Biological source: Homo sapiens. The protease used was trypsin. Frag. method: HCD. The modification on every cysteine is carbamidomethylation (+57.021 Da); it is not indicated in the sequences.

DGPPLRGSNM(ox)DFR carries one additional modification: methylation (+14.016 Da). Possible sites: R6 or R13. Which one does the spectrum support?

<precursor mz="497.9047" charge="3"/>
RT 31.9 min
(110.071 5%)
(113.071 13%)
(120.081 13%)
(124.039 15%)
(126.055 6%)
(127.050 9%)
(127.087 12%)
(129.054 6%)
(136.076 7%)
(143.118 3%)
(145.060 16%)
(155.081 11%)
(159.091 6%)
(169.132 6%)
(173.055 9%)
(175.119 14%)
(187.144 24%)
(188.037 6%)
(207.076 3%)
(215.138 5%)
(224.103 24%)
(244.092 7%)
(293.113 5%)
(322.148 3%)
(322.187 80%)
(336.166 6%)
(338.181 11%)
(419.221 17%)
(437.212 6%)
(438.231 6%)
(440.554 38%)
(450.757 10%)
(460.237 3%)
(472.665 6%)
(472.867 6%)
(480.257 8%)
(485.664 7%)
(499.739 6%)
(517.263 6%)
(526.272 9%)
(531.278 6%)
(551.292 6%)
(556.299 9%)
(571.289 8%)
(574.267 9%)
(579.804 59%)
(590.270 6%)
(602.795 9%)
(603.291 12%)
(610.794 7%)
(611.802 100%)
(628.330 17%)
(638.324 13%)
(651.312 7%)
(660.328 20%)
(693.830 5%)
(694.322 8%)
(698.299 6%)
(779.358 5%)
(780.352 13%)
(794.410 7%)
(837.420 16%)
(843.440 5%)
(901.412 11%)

Compatible with y1 at 175.119, y2 at 322.187 and b8 at 794.410: R6. Not compatible: R13. The residue carrying it is R6: DGPPLR(me)GSNM(ox)DFR.

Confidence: secure
Explained peaks: 175.119 -> y1 +R, 322.187 -> y2 +F, 437.212 -> y3 +D, 698.299 -> y5 +NM(ox), 611.802 -> y10^2, 660.328 -> y11^2 +P, 440.554 -> y11^3, 173.055 -> b2 +DG, 794.410 -> b8, 579.804 -> y10-CH4SO^2, 602.795 -> y10-H2O^2, 603.291 -> y10-NH3^2, 628.330 -> y11-CH4SO^2, 145.060 -> a2, 120.081 -> imm(F)